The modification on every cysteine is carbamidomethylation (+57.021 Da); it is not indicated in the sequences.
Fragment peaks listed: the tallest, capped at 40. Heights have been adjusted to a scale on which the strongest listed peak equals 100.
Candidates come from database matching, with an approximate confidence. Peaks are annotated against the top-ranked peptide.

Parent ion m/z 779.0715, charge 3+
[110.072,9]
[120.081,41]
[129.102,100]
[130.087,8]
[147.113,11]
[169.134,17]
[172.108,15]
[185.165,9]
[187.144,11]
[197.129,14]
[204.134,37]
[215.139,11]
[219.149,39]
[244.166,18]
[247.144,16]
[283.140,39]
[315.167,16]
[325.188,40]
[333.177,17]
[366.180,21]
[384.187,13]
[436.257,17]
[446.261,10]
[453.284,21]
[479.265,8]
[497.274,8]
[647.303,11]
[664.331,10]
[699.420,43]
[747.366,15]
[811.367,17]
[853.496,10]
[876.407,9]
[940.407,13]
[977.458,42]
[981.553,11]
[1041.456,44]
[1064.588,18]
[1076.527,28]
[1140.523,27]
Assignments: 147.113 [y1 +K], 204.134 [y2 +G], 333.177 [y3 +E], 446.261 [y4 +L], 664.331 [y5 +W[Dioxidation]], 811.367 [y6 +M[Oxidation]], 940.407 [y7 +E], 1041.456 [y8 +T], 1140.523 [y9 +V], 247.144 [b2 +FV], 699.420 [b6], 853.496 [b8 +PG], 981.553 [b9 +Q], 129.102 [y1-18], 130.087 [y1-17], 315.167 [y3-18], 647.303 [y5-17], 747.366 [y6-64], 876.407 [y7-64], 977.458 [y8-64], 1076.527 [y9-64], 1064.588 [b10-18], 219.149 [a2], 169.134 [int PV-28], 187.144 [int TL-28], 197.129 [int PV], 215.139 [int TL], 283.140 [int QPG], 325.188 [int PVQ], 384.187 [int PGQT], 453.284 [int KPVQ], 479.265 [int PVQPG], 497.274 [int PGQTL], 120.081 [immonium F]
Hits:
1. FVKPVQPGQTLVTEM[Oxidation]W[Dioxidation]LEGK: 90%
Mods: oxidation on M15 and dioxidation on W16
Molecular formula: C106H167N25O32S
Monoisotopic mass: 2334.1930 Da
Error: -0.1 ppm
Matched intensity: 90%
Precursor neutral mass: 2334.193 Da
Order not shown by the fragments: F1-V2, K3-Q6, P7-G8, T10-L11

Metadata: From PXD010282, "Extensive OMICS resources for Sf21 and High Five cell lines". Species in the dataset: Spodoptera frugiperda and Trichoplusia ni. Conditions of this sample: strain: Sf21; material: cells; extract: tryptic peptides, high pH reversed-phase prefractionated; method: MaxQuant Andromeda peak list, HCD FTMS. The peptides result from digestion with trypsin. Fragment m/z values are singly charged equivalents where a charge could be assigned, and as recorded otherwise.